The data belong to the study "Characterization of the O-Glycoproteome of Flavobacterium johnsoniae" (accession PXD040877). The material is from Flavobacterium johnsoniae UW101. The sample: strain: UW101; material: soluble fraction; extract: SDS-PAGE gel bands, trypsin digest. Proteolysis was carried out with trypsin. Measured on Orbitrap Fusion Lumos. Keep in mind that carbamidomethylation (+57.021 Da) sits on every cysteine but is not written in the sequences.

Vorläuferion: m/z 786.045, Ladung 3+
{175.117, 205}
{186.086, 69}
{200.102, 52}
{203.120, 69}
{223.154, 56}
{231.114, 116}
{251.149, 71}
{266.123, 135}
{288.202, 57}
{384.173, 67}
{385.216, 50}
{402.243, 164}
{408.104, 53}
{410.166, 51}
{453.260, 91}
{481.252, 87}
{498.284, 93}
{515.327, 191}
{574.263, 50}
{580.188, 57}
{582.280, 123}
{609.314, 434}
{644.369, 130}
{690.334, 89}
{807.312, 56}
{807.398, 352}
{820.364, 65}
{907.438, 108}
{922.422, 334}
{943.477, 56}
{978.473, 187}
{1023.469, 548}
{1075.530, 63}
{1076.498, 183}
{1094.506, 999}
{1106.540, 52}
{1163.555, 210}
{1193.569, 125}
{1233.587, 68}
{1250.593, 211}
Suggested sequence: VMIHQPSGGAQGVATDM[Dioxidation]EINLR (confidence 90%)
Mods: dioxidation on M17
Elemental formula: C97H162N30O34S2
Calculated monoisotopic mass: 2355.1311 Da
Share of listed intensity explained: 88%
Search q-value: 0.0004
Source protein: ATP-dependent Clp protease proteolytic subunit (clpP, A5FJ87)
Location: 151-172
Neutral mass: 2355.113 Da
Ions assigned: y9 = 1094.506, y8 = 1023.469, b5 = 609.314, y6 = 807.398, y7 = 922.422, y11 = 1250.593, b12 = 1163.555, y1 = 175.117, y4 = 515.327, b10 = 978.473, y9-H2O = 1076.498, y3 = 402.243, internal HQ = 266.123, y5 = 644.369, y10 = 1193.569, b12^2 = 582.280, b2 = 231.114, b9 = 907.438, a4 = 453.260, b4 = 481.252, internal IH = 251.149, a2 = 203.120, internal QG = 186.086, y2 = 288.202, internal IH-CO = 223.154, internal DM[Dioxidation]E = 408.104, internal AQ = 200.102, b11 = 1106.540, y3-NH3 = 385.216